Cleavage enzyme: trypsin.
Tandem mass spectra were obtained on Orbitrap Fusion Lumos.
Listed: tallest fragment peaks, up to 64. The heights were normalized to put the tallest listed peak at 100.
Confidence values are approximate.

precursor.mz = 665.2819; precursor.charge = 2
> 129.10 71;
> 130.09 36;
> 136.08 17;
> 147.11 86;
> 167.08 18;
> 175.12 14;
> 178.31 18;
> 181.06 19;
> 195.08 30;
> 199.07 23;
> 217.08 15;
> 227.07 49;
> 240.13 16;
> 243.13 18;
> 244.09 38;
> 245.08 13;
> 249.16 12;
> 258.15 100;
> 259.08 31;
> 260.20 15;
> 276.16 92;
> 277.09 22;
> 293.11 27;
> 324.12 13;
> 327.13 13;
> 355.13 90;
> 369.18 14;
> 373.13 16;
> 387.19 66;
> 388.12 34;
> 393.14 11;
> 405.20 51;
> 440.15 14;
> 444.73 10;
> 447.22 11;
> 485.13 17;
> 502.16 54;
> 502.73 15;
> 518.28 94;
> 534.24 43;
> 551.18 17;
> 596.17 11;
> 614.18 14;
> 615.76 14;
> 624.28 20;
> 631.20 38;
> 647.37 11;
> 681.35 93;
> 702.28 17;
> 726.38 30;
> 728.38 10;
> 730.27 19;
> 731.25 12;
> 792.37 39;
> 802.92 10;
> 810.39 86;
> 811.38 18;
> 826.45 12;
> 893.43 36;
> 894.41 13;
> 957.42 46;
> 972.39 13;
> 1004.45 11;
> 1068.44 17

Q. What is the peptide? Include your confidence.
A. EDQM[+15.9949]EYLEEK
Match confidence: secure, 99%

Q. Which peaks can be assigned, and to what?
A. 147.11 y1; 276.16 y2; 405.20 y3; 518.28 y4; 681.35 y5; 810.39 y6; 957.42 y7; 245.08 b2; 373.13 b3; 129.10 y1-H2O; 130.09 y1-NH3; 258.15 y2-H2O; 387.19 y3-H2O; 792.37 y6-H2O; 893.43 y7-CH4SO; 1068.44 y8-NH3; 534.24 y8-H2O(2+); 227.07 b2-H2O; 355.13 b3-H2O; 502.16 b4-H2O; 631.20 b5-H2O; 217.08 a2; 243.13 internal-LE; 244.09 internal-DQ; 259.08 internal-M[+15.9949]E-H2O; 277.09 internal-M[+15.9949]E; 293.11 internal-EY; 440.15 internal-M[+15.9949]EY; 136.08 immonium Y